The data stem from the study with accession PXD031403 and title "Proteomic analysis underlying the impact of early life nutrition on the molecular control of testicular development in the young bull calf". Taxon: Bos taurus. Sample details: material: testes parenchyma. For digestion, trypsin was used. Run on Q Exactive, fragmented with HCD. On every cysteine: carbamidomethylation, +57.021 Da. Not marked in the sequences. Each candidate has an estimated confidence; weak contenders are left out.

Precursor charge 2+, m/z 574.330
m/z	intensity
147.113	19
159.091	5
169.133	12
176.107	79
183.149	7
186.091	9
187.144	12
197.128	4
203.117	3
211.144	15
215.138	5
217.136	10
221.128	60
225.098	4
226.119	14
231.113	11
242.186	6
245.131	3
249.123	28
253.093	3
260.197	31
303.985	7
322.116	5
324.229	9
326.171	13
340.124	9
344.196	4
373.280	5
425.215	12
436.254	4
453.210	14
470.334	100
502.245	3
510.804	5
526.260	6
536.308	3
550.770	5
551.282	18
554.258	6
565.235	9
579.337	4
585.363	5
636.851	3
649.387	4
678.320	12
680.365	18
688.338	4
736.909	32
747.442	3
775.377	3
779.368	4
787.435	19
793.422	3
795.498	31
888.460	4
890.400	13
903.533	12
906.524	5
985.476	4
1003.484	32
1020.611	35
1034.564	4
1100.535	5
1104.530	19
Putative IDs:
1) IMGVNPYILK: 0.85
2) other: 0.15
Modifications: none | Molecular formula: C54H90N12O13S | Calculated monoisotopic mass: 1146.6471 Da | Taxon: Bos taurus | Order not fixed by the main ion series: G3-V4, N5-Y7
Peak labels: y1+ (147.113), a2+ (217.136), y2-H2O+ (242.186), b2+ (245.131), y2+ (260.197), y3+ (373.280), y6+ (747.442), b7+ (775.377), b8+ (888.460), y8+ (903.533), y9+ (1034.564)
Likely interfering peptide: FTISDHPQPIDPLLK/3 at m/z 574.31, with b2+ (249.123), y4+ (470.334), y5+ (585.363), y7+ (795.498), y9+ (1020.611)